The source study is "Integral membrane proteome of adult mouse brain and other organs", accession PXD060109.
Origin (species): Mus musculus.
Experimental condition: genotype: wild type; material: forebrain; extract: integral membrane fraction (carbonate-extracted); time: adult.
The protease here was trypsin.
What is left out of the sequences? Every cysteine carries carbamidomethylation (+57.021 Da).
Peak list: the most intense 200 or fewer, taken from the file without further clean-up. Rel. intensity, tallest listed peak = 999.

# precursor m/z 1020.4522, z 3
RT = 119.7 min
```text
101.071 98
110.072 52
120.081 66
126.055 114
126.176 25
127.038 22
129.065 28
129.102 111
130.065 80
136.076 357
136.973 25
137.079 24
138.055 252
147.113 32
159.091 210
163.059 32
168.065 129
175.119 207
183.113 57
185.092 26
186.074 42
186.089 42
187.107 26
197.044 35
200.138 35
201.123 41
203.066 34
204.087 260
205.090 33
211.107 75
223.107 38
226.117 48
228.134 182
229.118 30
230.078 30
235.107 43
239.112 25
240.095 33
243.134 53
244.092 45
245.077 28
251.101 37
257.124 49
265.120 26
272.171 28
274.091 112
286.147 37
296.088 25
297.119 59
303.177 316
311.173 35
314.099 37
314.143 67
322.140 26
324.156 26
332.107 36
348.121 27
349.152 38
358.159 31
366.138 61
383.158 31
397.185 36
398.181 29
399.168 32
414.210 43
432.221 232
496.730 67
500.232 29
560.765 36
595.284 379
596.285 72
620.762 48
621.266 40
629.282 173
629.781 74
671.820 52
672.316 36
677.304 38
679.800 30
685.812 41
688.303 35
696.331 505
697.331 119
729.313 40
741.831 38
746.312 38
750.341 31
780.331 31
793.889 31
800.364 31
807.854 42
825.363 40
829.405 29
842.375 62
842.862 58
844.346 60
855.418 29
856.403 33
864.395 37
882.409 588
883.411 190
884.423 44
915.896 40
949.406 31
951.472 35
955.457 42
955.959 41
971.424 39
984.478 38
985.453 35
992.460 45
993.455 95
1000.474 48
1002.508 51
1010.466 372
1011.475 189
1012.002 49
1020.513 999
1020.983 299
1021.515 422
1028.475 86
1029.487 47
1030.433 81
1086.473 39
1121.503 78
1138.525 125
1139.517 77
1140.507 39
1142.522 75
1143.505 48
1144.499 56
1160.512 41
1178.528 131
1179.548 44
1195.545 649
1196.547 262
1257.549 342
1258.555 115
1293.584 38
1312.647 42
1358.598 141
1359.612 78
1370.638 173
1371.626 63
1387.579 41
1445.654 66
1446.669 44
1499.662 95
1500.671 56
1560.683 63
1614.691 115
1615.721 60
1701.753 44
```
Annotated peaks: 175.119 y1 +R, 303.177 y2 +Q, 432.221 y3 +E, 595.284 y4 +Y, 696.331 y5 +T, 882.409 y6 +W, 1010.466 y7 +Q, 1138.525 y8 +Q, 1195.545 y9 +G, 1358.598 y10 +Y, 679.800 y10 2+, 1445.654 y11 +S, 1560.683 y12 +D, 228.134 b2 +LN, 414.210 b3 +W, 800.364 b6 +DDR, 1028.475 b8 +T[Formyl]V, 1142.522 b9 +N, 1257.549 b10 +D, 629.282 b10 2+, 1370.638 b11 +L, 685.812 b11 2+, 1499.662 b12 +E, 750.341 b12 2+, 1614.691 b13 +D, 807.854 b13 2+, 1701.753 b14 +S, 286.147 y2-NH3, 864.395 y6-H2O, 992.460 y7-H2O, 993.455 y7-NH3, 496.730 y7-H2O 2+, 1121.503 y8-NH3, 560.765 y8-H2O 2+, 1178.528 y9-NH3, 211.107 b2-NH3, 397.185 b3-NH3, 620.762 b10-NH3 2+, 677.304 b11-NH3 2+, 741.831 b12-NH3 2+, 842.375 b14-H2O 2+, 842.862 b14-NH3 2+, 200.138 a2, 186.089 internal-GQ, 201.123 internal-T[Formyl]V-CO, 203.066 internal-DS, 223.107 internal-SY-CO, 229.118 internal-T[Formyl]V, 230.078 internal-ND, 243.134 internal-LE, 245.077 internal-ED, 251.101 internal-SY, 257.124 internal-QQ, 265.120 internal-TY, 314.099 internal-EDS-H2O, 314.143 internal-GQQ, 332.107 internal-EDS, 349.152 internal-YGQ, 358.159 internal-DLE, 101.071 imm(Q), 136.076 imm(Y), 159.091 imm(W), 137.079 imm(Y) M+1, 596.285 y4 M+1, 621.266 b10-NH3 2+ M+1, 629.781 b10 2+ M+1, 697.331 y5 M+1, 883.411 y6 M+1, 1011.475 y7 M+1, 1029.487 b8 M+1, 1196.547 y9 M+1, 1258.555 b10 M+1, 1359.612 y10 M+1, 1446.669 y11 M+1, 1500.671 b12 M+1
Candidates:
* LNWDDRT[Formyl]VNDLEDSYGQQWTYEQR: likely, 80%
* anything else: long shot, 20%
Precursor neutral mass: 3058.335 Da